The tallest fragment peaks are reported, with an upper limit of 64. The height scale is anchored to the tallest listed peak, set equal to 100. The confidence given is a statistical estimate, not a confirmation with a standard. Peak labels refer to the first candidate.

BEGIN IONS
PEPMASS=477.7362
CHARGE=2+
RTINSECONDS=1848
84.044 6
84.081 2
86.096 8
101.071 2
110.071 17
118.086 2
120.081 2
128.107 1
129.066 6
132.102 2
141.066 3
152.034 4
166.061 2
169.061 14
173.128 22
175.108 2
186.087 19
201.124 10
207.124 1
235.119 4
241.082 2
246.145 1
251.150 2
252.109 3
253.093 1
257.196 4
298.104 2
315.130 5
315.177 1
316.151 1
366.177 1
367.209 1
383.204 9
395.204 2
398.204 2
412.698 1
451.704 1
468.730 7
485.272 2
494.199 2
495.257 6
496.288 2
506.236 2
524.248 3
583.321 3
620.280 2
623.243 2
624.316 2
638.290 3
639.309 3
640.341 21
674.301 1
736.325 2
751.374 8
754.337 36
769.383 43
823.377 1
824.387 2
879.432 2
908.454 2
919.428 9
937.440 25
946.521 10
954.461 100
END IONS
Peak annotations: y1 132.102, y2 246.145, y3 383.204, y4 496.288, y5 583.321, y6 640.341, y7 769.383, b2 186.087, b3 315.130, b8 823.377, y3-NH3 366.177, y7-H2O 751.374, y8-H2O 879.432, b2-NH3 169.061, b3-NH3 298.104, p-H2O 2+ 468.730, p 954.461, internal GSIH 395.204, Imm-E-H2O 84.044, Imm-L/I 86.096, Imm-Q 101.071, Imm-H 110.071
Peptide: GQEGSIHNL (confident)
Chemical formula: C39H63N13O15; Calculated mass: 953.4567 Da; Error: +1.2 ppm; Bonds covered: 7 of 8; Source protein: WD repeat and HMG-box DNA-binding protein 1 (WDHD1, O75717); Neutral mass: 953.458 Da; Stretches of unproven order: G1-Q2

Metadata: The sample derives from Homo sapiens. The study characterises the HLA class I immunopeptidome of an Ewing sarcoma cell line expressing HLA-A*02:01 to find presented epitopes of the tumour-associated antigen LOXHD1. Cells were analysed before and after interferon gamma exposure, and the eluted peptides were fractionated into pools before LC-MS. Conditions of this sample: run type: fraction series; strain: SK-N-MC expressing HLA-A*02:01; material: cells; health: Ewing sarcoma; treatment: untreated; extract: HLA class I peptides (bb7.2 immunoprecipitation); fraction: 2. These peptides were analyzed without prior protease digestion. The peptides were measured on Orbitrap Fusion.